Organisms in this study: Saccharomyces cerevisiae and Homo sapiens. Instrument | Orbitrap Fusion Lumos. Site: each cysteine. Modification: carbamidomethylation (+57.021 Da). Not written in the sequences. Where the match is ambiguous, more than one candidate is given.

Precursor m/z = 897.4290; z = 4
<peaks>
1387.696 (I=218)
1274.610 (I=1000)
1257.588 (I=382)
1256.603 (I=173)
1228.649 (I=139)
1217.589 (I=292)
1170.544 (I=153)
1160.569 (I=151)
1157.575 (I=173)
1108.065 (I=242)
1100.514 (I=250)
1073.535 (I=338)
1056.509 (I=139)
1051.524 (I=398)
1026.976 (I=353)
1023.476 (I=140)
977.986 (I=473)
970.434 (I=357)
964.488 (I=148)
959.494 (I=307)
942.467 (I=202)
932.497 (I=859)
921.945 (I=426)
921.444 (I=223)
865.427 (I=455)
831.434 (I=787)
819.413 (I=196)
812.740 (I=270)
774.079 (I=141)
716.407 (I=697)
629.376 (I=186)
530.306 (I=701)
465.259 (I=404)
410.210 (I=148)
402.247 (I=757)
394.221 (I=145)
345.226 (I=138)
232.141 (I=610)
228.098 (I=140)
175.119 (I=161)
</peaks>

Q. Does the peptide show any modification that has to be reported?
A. Yes. Modification list: phosphorylation on S15.

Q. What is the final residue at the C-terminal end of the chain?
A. Arginine [R].

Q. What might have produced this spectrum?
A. {"KGAHAPQELPQAKGS(ph)DDELFLGGSNQDSVQGLGR": 0.99}

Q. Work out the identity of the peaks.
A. [(175.119, "y(1)"), (232.141, "y(2)"), (345.226, "y(3)"), (394.221, "b(4)"), (402.247, "y(4)"), (410.210, "b(8)++"), (465.259, "b(5)"), (530.306, "y(5)"), (629.376, "y(6)"), (716.407, "y(7)"), (819.413, "b(8)"), (831.434, "y(8)"), (921.444, "b(18)-H3PO4++"), (921.945, "b(18)-H3PO4++ iso1"), (932.497, "b(9)"), (942.467, "y(9)-NH3"), (959.494, "y(9)"), (970.434, "b(18)++"), (977.986, "b(19)-H3PO4++"), (1026.976, "b(19)++"), (1051.524, "b(20)-H3PO4++"), (1056.509, "y(10)-NH3"), (1073.535, "y(10)"), (1100.514, "b(20)++"), (1108.065, "b(21)-H3PO4++"), (1160.569, "y(11)"), (1217.589, "y(12)"), (1228.649, "b(12)"), (1256.603, "y(13)-H2O"), (1257.588, "b(24)++"), (1274.610, "y(13)"), (1387.696, "y(14)")]

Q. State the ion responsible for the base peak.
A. At m/z 1274.610 the ion is y(13), which denotes the last 13 residues (GGSNQDSVQGLGR), charge 1+.

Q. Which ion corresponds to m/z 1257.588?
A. The ion at m/z 1257.588 is b(24)++, corresponding to the first 24 residues (KGAHAPQELPQAKGSDDELFLGGS), charge 2+.

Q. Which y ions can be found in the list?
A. y1, y2, y3, y4, y5, y6, y7, y8, y9, y10, y11, y12, y13 and y14.